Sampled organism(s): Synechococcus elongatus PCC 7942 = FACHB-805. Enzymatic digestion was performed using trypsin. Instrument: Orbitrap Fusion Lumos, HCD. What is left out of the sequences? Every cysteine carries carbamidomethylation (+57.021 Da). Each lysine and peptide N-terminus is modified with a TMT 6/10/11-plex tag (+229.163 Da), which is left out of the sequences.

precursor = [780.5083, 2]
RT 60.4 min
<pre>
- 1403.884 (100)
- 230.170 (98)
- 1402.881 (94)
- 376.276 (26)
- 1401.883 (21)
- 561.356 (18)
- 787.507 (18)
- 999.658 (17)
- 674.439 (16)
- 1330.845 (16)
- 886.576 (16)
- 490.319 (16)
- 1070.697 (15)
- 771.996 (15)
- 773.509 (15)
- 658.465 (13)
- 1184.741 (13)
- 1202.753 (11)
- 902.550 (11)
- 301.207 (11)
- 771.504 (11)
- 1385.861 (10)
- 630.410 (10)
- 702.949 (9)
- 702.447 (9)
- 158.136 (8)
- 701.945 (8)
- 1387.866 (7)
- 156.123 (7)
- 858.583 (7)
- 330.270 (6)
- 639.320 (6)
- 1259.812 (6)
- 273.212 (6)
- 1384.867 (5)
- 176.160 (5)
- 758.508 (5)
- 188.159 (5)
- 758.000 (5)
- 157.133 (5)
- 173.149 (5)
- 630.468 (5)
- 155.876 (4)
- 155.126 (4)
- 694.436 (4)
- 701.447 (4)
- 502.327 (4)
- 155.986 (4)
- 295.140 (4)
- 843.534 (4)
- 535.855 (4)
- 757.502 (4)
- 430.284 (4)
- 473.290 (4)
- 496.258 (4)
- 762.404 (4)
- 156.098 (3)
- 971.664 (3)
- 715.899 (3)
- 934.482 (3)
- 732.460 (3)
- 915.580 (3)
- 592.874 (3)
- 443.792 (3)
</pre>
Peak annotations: 376.28 -> y1 +K; 490.32 -> y2 +N; 561.36 -> y3 +A; 674.44 -> y4 +L; 773.51 -> y5 +V; 902.55 -> y6 +E; 1259.81 -> y7 +K; 630.41 -> y7++; 301.21 -> b1 +A; 658.47 -> b2 +K; 787.51 -> b3 +E; 886.58 -> b4 +V; 443.79 -> b4++; 999.66 -> b5 +L; 1070.70 -> b6 +A; 535.86 -> b6++; 1184.74 -> b7 +N; 592.87 -> b7++; 473.29 -> y2-NH3; 273.21 -> a1; 630.47 -> a2; 858.58 -> a4; 971.66 -> a5; 771.50 -> precursor-H2O++; 772.00 -> precursor-NH3++; 230.17 -> intact tag
Putative peptide: AKEVLANK
Estimated probability: 99%
Elemental formula: C62[13C]12H129N14[15N]3O18; Error: +0.3 ppm; Cleavages seen: 7 of 7; Source protein: Putative ATP-dependent Clp protease proteolytic subunit-like (clpR, Q9L4P4); Residues: 164-171; Protein's organism: Synechococcus elongatus; Observed mass: 1559.002 Da